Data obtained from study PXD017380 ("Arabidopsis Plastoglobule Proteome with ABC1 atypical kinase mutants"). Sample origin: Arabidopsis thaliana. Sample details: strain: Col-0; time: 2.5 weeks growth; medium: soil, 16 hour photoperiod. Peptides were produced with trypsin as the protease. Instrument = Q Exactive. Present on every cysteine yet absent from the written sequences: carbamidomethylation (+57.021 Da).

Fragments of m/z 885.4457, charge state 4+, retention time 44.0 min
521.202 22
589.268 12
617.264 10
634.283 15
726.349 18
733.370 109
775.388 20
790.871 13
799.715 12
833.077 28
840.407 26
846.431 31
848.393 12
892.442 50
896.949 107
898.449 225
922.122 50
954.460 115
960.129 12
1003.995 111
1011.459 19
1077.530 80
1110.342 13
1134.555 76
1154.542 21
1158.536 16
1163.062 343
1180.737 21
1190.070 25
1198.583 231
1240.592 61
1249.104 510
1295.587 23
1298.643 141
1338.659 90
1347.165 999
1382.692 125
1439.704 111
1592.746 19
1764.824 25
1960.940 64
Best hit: IVLDGYNAPVTAGNFVDLVERHFYDGMEIQR
P(correct): 99%
Alternatives: nothing close
Modified residues: none
Formula: C159H240N42O48S
Monoisotopic mass: 3537.7351 Da
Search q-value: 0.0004
Neutral mass: 3537.754 Da
Order not shown by the fragments: I1-Y6, G26-R31
Assignments: 733.370 [y(6)], 848.393 [y(7)], 1011.459 [y(8)], 1158.536 [y(9)], 1295.587 [y(10)], 726.349 [y(11)(2+)], 790.871 [y(12)(2+)], 840.407 [y(13)(2+)], 896.949 [y(14)(2+)], 954.460 [y(15)(2+)], 1003.995 [y(16)(2+)], 1077.530 [y(17)(2+)], 1134.555 [y(18)(2+)], 1163.062 [y(19)(2+)], 1198.583 [y(20)(2+)], 1249.104 [y(21)(2+)], 833.077 [y(21)(3+)], 1298.643 [y(22)(2+)], 1347.165 [y(23)(2+)], 898.449 [y(23)(3+)], 1382.692 [y(24)(2+)], 922.122 [y(24)(3+)], 1439.704 [y(25)(2+)], 960.129 [y(25)(3+)], 846.431 [b(8)], 1154.542 [y(19)-NH3(2+)], 1190.070 [y(20)-NH3(2+)], 1240.592 [y(21)-NH3(2+)], 1338.659 [y(23)-NH3(2+)]